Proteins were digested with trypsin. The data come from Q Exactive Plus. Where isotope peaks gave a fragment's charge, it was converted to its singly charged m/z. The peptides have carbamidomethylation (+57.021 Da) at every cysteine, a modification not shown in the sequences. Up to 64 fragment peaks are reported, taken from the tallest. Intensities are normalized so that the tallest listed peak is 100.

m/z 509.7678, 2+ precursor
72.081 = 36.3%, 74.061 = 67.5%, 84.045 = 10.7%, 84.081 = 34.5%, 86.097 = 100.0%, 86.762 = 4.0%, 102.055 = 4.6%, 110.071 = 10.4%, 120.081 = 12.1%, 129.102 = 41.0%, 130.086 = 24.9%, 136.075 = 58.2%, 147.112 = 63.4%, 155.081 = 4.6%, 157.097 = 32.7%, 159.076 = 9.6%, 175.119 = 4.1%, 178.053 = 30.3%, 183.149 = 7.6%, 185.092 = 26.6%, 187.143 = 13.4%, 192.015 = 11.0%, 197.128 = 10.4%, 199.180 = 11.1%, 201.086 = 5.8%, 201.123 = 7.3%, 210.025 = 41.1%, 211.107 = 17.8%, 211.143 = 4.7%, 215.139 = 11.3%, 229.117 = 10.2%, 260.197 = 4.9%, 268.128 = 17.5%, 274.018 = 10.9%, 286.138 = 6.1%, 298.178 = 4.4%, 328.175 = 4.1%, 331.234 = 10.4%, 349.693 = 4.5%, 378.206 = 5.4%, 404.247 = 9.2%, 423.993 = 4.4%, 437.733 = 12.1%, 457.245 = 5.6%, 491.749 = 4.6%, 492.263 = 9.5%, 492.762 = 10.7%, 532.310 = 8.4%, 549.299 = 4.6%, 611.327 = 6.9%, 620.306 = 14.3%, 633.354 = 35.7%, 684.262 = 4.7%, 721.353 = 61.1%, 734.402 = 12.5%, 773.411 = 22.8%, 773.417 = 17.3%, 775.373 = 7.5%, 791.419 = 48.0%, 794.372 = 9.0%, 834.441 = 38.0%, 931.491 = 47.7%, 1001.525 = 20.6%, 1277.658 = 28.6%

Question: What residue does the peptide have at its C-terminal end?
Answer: Lysine, written K.

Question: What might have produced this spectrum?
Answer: SPLTCEALK
Match confidence: almost certain, 99%
Alternative assignments: none

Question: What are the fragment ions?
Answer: 147.112 y1+ +K | 260.197 y2+ +L | 331.234 y3+ +A | 620.306 y5+ +CE | 721.353 y6+ +T | 834.441 y7+ +L | 931.491 y8+ +P | 185.092 b2+ +SP | 298.178 b3+ +L | 129.102 y1-H2O+ | 130.086 y1-NH3+ | 457.245 y8-H2O++ | 157.097 a2+ | 74.061 T immonium | 84.045 E-H2O immonium | 84.081 K-NH3 immonium | 86.097 L/I immonium | 102.055 E immonium

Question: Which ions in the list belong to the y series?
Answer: y1, y2, y3, y5, y6, y7 and y8.

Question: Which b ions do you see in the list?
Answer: b2 and b3.

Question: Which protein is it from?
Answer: DNA-directed RNA polymerase subunit beta' (rpoC, A5FIJ4), residues 899 to 907.

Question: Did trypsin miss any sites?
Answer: Missed cleavages: none.